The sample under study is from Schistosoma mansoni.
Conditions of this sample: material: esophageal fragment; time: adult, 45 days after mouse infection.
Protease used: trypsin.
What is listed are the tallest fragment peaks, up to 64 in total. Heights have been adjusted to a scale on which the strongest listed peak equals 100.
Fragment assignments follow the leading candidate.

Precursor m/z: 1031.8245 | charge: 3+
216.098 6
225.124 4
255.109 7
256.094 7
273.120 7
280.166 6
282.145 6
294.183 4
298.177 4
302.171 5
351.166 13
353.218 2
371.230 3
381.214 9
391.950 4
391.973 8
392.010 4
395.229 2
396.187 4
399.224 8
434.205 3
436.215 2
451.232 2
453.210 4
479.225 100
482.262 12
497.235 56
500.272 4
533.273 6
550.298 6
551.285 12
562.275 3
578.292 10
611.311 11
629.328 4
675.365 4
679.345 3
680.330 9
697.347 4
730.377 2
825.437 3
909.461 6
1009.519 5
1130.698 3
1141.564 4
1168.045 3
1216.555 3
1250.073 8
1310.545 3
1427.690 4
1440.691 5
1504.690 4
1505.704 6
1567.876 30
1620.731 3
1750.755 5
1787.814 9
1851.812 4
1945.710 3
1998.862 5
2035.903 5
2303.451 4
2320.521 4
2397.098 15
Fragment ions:
216.098,int(NT)
225.124,b2+
255.109,int(GNT-H2O)
273.120,int(GNT)
280.166,int(VTP-H2O)
282.145,b3+
294.183,y2+
298.177,int(VTP)
302.171,int(TVT)
395.229,y3+
396.187,b4+
399.224,int(TVTP)
479.225,b5-H2O+
482.262,y4+
497.235,b5+
578.292,b6-H2O+
611.311,y5+
679.345,b7-H2O+
680.330,b7-NH3+
697.347,b7+
825.437,y7+
1009.519,y9-CH4SO+
1504.690,y13+
1505.704,y13+ iso1
1750.755,y15+
1787.814,y16-CH4SO+
1851.812,y16+
1998.862,y17+
2397.098,y21+
Candidate sequences:
#1 (pyro)-QIGNTVTPTVTFTMDGDKMTM(ox)LTESTFK | 55%
#2 (pyro)-QIGNTVTPTVTFTMDGDKM(ox)TMLTESTFK | 45%
Protein's organism: Schistosoma mansoni